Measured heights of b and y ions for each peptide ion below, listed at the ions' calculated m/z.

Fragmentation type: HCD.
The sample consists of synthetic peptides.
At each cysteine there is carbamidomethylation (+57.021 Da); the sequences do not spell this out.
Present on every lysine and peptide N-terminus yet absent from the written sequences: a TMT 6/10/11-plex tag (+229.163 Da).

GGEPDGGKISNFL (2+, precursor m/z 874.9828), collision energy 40
> 279.170(5) "y(2)+"
> 287.192(26) "b(1)+"
> 344.213(39) "b(2)+"
> 473.256(100) "b(3)+"
> 570.308(8) "b(4)+"
> 578.822(40) "b(8)++"
> 635.364(9) "b(9)++"
> 678.880(9) "b(10)++"
> 685.335(72) "b(5)+"
> 735.901(16) "b(11)++"
> 742.357(7) "b(6)+"
> 799.378(11) "b(7)+"
> 809.435(4) "b(12)++"
> 950.587(3) "y(6)+"
> 1007.609(2) "y(7)+"
> 1064.630(15) "y(8)+"
> 1156.636(2) "b(8)+"
> 1179.657(2) "y(9)+"
> 1276.710(10) "y(10)+"
> 1462.774(1) "y(12)+"

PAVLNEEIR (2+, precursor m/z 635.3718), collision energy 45
> 175.119(100) "y(1)+"
> 288.203(86) "y(2)+"
> 327.223(3) "b(1)+"
> 398.260(65) "b(2)+"
> 417.246(13) "y(3)+"
> 497.328(74) "b(3)+"
> 546.288(4) "y(4)+"
> 610.413(30) "b(4)+"
> 660.331(7) "y(5)+"
> 724.456(27) "b(5)+"
> 773.415(6) "y(6)+"
> 853.498(17) "b(6)+"
> 872.484(6) "y(7)+"
> 943.521(6) "y(8)+"
> 982.541(6) "b(7)+"

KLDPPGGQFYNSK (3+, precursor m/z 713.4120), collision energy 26
> 408.273(100) "b(3)++"
> 456.800(2) "b(4)++"
> 463.308(2) "y(2)+"
> 577.351(3) "y(3)+"
> 626.377(4) "b(8)++"
> 662.348(10) "y(10)++"
> 699.911(4) "b(9)++"
> 740.414(3) "y(4)+"
> 781.443(2) "b(10)++"
> 815.539(8) "b(3)+"
> 887.482(2) "y(5)+"
> 1129.584(2) "y(8)+"
> 1226.637(1) "y(9)+"
> 1323.689(28) "y(10)+"

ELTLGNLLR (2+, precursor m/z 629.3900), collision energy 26
> 175.119(100) "y(1)+"
> 288.203(8) "y(2)+"
> 359.213(56) "b(1)+"
> 401.287(5) "y(3)+"
> 472.297(31) "b(2)+"
> 572.352(14) "y(5)+"
> 573.345(27) "b(3)+"
> 685.436(15) "y(6)+"
> 686.429(28) "b(4)+"
> 743.450(16) "b(5)+"
> 786.483(35) "y(7)+"
> 857.493(44) "b(6)+"
> 899.567(51) "y(8)+"
> 970.577(57) "b(7)+"
> 1083.661(64) "b(8)+"

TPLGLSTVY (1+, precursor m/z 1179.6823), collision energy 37
> 281.150(2) "y(2)+"
> 331.218(100) "b(1)+"
> 428.271(4) "b(2)+"
> 541.355(24) "b(3)+"
> 598.376(48) "b(4)+"
> 711.460(17) "b(5)+"
> 798.492(16) "b(6)+"
> 849.472(1) "y(8)+"
> 899.540(5) "b(7)+"
> 998.608(1) "b(8)+"

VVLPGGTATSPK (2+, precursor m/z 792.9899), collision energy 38
> 329.239(79) "b(1)+"
> 376.276(10) "y(1)+"
> 428.307(100) "b(2)+"
> 473.328(64) "y(2)+"
> 522.798(4) "y(9)++"
> 541.391(52) "b(3)+"
> 560.361(15) "y(3)+"
> 579.340(1) "y(10)++"
> 661.408(7) "y(4)+"
> 695.465(1) "b(5)+"
> 732.445(4) "y(5)+"
> 752.487(1) "b(6)+"
> 833.493(2) "y(6)+"
> 853.534(2) "b(7)+"
> 890.514(3) "y(7)+"
> 924.572(2) "b(8)+"
> 947.536(4) "y(8)+"
> 1025.619(2) "b(9)+"
> 1044.589(29) "y(9)+"
> 1112.651(2) "b(10)+"
> 1157.673(5) "y(10)+"
> 1256.741(3) "y(11)+"

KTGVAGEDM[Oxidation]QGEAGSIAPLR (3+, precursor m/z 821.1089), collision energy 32
> 175.119(13) "y(1)+"
> 288.203(1) "y(2)+"
> 294.218(4) "b(1)++"
> 344.742(4) "b(2)++"
> 373.252(6) "b(3)++"
> 385.256(26) "y(3)+"
> 422.786(20) "b(4)++"
> 456.293(20) "y(4)+"
> 458.305(25) "b(5)++"
> 486.816(8) "b(6)++"
> 549.799(2) "y(11)++"
> 551.337(26) "b(7)++"
> 569.377(9) "y(5)+"
> 587.428(5) "b(1)+"
> 608.851(100) "b(8)++"
> 623.316(1) "y(12)++"
> 656.409(8) "y(6)+"
> 682.368(18) "b(9)++"
> 688.476(2) "b(2)+"
> 713.430(30) "y(7)+"
> 745.497(2) "b(3)+"
> 746.398(24) "b(10)++"
> 774.908(12) "b(11)++"
> 784.468(36) "y(8)+"
> 839.430(24) "b(12)++"
> 844.566(7) "b(4)+"
> 874.948(12) "b(13)++"
> 903.459(3) "b(14)++"
> 913.510(10) "y(9)+"
> 946.975(6) "b(15)++"
> 970.532(32) "y(10)+"
> 1003.517(3) "b(16)++"
> 1039.035(6) "b(17)++"
> 1098.590(9) "y(11)+"
> 1101.667(4) "b(7)+"
> 1144.104(2) "b(19)++"
> 1216.694(5) "b(8)+"
> 1245.626(6) "y(12)+"
> 1360.653(2) "y(13)+"

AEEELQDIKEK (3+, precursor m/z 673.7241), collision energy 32
> 301.207(6) "b(1)+"
> 376.276(12) "y(1)+"
> 430.250(9) "b(2)+"
> 431.792(8) "y(3)++"
> 488.334(100) "y(4)++"
> 505.318(8) "y(2)+"
> 545.847(8) "y(5)++"
> 559.292(8) "b(3)+"
> 609.877(5) "y(6)++"
> 666.419(11) "y(7)++"
> 688.335(14) "b(4)+"
> 730.940(8) "y(8)++"
> 757.927(9) "b(9)++"
> 795.461(8) "y(9)++"
> 801.419(6) "b(5)+"
> 822.448(9) "b(10)++"
> 859.982(8) "y(10)++"
> 862.576(5) "y(3)+"
> 929.478(3) "b(6)+"
> 975.660(2) "y(4)+"
> 1044.505(29) "b(7)+"
> 1090.687(3) "y(5)+"
> 1157.589(2) "b(8)+"

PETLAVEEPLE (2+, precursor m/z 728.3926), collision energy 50
> 148.060(20) "y(1)+"
> 261.145(36) "y(2)+"
> 358.197(8) "y(3)+"
> 456.266(67) "b(2)+"
> 557.313(100) "b(3)+"
> 670.397(93) "b(4)+"
> 741.434(95) "b(5)+"
> 840.503(16) "b(6)+"
> 969.545(7) "b(7)+"